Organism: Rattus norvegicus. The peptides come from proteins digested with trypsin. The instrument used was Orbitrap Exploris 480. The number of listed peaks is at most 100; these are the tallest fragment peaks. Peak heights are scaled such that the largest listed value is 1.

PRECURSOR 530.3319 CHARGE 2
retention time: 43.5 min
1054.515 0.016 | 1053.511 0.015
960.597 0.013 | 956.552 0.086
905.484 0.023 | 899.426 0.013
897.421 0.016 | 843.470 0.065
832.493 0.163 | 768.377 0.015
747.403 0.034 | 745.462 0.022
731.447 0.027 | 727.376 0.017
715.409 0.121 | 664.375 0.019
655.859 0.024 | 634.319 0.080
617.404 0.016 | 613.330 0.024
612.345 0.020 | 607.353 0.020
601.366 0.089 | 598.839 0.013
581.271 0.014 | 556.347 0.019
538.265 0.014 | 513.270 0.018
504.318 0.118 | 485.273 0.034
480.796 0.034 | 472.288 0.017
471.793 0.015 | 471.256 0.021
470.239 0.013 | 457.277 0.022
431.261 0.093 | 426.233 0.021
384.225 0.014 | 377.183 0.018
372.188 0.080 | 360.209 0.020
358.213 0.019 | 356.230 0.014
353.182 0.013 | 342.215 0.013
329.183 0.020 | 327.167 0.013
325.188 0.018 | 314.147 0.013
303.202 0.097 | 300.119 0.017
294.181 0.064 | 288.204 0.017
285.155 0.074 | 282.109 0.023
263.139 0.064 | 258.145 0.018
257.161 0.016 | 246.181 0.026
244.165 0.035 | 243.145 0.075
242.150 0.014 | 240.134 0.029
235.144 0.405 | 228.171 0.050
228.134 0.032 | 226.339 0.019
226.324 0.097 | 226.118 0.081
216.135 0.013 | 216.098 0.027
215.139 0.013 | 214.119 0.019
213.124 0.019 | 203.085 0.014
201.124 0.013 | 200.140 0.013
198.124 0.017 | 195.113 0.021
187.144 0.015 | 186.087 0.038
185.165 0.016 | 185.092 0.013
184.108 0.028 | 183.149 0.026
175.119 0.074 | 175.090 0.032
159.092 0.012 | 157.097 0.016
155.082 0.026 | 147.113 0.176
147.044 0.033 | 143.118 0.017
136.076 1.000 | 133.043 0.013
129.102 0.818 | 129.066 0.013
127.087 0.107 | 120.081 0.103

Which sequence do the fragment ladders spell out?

Precursor at m/z 530.3319 and 2+, hence neutral mass 1058.649 Da.

y series, reading in from the C-terminus, initial value water plus a proton (19.018):
y1 147.113: +128.095 = K
y2 294.181: +147.068 = F
y4 504.318: +210.137 = possibly L/I + P (order not shown)
y5 617.404: +113.086 = L/I
y6 731.447: +114.043 = N
y7 832.493: +101.046 = T
y8 960.597: +128.104 = K
From the last y ion to the intact peptide (MH+): 99.06 = V

Starting from a proton (1.007), the b series reads from the N-terminus:
b2 228.171: +227.164 = possibly K + V (order not shown)
b(n) 556.347: +328.176 = a gap, not read here

These steps get as far as VKTNL(210.137 Da)FK, leaving the gaps open. L stands for leucine or isoleucine, which have the same mass.

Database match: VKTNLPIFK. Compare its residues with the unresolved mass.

- PI: calculated 210.137, observed 210.137
Whole peptide: calculated 1058.649 Da, measured 1058.649.

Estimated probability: 0.99
Peak assignments: 129.10: y1-H2O+ | 147.11: y1+ | 832.49: y7+ | 504.32: y4+ | 120.08: immonium F | 294.18: y2+ | 228.17: b2+ | 480.80: y8++ | 731.45: y6+ | 457.28: b8++ | 426.23: b4-NH3+ | 556.35: b5+ | 472.29: y8-NH3++ | 617.40: y5+ | 471.79: y8-H2O++ | 960.60: y8+
Apparently also in the isolation window: YVNKEIQNAVQGVK (3+), giving 246.18: y2+ | 263.14: b2+ | 303.20: y3+ | 377.18: b3+ | 431.26: y4+ | 601.37: y6+ | 634.32: b5+ | 715.41: y7+ | 747.40: b6+ | 843.47: y8+ | 956.55: y9+